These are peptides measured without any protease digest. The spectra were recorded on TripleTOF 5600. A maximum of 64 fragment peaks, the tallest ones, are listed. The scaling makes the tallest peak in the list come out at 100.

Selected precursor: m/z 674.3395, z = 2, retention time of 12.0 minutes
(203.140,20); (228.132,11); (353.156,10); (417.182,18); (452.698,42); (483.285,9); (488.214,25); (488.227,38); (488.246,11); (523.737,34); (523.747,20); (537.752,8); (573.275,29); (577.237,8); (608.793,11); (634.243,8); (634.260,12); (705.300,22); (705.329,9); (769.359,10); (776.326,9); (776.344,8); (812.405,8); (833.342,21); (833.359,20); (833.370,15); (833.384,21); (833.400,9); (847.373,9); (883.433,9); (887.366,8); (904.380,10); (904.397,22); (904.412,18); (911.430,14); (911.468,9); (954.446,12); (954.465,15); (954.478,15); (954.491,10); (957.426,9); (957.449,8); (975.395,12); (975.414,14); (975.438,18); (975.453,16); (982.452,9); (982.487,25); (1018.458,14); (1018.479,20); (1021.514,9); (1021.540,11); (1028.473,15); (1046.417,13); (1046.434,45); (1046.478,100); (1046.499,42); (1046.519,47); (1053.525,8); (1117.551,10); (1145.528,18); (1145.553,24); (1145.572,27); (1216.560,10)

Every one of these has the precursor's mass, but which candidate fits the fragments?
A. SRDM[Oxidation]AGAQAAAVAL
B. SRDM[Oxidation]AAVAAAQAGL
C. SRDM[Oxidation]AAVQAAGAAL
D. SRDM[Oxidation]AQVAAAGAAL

Final answer: A, SRDM[Oxidation]AGAQAAAVAL.

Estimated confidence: confident, 99%
Fragment matches: 1046.48 = b11, 452.70 = b9(2+), 523.74 = b11(2+), 573.28 = b12(2+), 488.21 = b10(2+), 904.40 = b9, 705.30 = b7, 203.14 = y2, 1018.48 = a11, 833.36 = b8, 1145.53 = b12, 417.18 = b8(2+), 975.44 = b10, 1028.47 = b11-H2O, 911.43 = b10-CH4SO, 634.26 = b6, 608.79 = b13(2+), 1117.55 = a12, 769.36 = b8-CH4SO, 353.16 = b7(2+), 1216.56 = b13, 957.43 = b10-H2O, 887.37 = b9-NH3, 577.24 = b5